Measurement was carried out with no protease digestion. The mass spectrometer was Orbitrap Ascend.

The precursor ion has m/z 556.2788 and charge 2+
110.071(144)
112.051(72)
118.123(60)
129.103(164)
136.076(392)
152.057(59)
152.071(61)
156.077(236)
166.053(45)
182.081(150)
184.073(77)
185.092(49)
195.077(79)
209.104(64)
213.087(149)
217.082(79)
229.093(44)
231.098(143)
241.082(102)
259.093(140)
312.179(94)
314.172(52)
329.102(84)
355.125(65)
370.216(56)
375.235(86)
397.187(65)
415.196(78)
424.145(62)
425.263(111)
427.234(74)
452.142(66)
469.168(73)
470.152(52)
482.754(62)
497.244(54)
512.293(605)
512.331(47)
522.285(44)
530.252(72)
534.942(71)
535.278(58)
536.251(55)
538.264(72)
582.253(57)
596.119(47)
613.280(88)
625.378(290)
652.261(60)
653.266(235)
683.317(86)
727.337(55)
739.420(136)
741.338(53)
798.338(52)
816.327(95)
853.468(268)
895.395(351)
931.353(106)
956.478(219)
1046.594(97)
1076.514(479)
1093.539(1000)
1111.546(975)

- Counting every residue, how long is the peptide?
  Length: 9 residues.

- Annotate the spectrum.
  y1 at 156.077 | y2 at 312.179 | y3 at 425.263 | y4 at 512.293 | y5 at 625.378 | y6 at 739.420 | y6++ at 370.216 | y7 at 853.468 | y7++ at 427.234 | b2 at 259.093 | b8 at 956.478 | y8-H2O++ at 482.754 | b2-H2O at 241.082 | b3-H2O at 355.125 | b4-H2O at 469.168 | b4-NH3 at 470.152 | b5-H2O at 582.253 | a2 at 231.098 | p at 1111.546 | immonium H at 110.071

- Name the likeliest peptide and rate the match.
  #1 EENNLSLRH [99%]

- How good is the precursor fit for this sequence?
  Calculated m/z: 556.2782; error: +1.1 ppm.